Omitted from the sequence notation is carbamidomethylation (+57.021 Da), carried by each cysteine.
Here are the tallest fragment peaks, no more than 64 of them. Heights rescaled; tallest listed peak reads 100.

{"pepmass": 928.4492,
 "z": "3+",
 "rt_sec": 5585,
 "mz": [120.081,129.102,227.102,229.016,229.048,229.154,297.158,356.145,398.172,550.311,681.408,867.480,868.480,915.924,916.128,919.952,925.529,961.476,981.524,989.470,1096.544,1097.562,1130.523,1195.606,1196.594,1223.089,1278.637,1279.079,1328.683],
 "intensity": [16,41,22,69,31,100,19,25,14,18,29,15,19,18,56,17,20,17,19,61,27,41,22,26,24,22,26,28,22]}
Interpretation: KLNFNGEGEPEELMVDNWRPAQPL 0.90
Mods: none | Molecular formula: C123H187N33O39S | Precursor mass error: -4.6 ppm | Bonds covered: 7 of 23 | Protein: Carbonic anhydrase 2 (CA2, P00918) | Species: Homo sapiens | Stretches of unproven order: K1-E9, P10-M14, R19-Q22, P23-L24
Assignments: 229.15: y2, 681.41: y6, 867.48: y7, 981.52: y8, 1096.54: y9, 1195.61: y10, 989.47: b9, 961.48: a9, 297.16: PAQ internal, 356.15: EPE internal, 120.08: imm F

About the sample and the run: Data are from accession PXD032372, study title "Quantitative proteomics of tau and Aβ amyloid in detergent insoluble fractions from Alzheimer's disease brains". The analysed material came from Homo sapiens. Sample conditions: material: frontal cortex; clinical group: Alzheimer's disease. Digestion was done with Lys-N. How were the spectra acquired? On Orbitrap Eclipse, using HCD.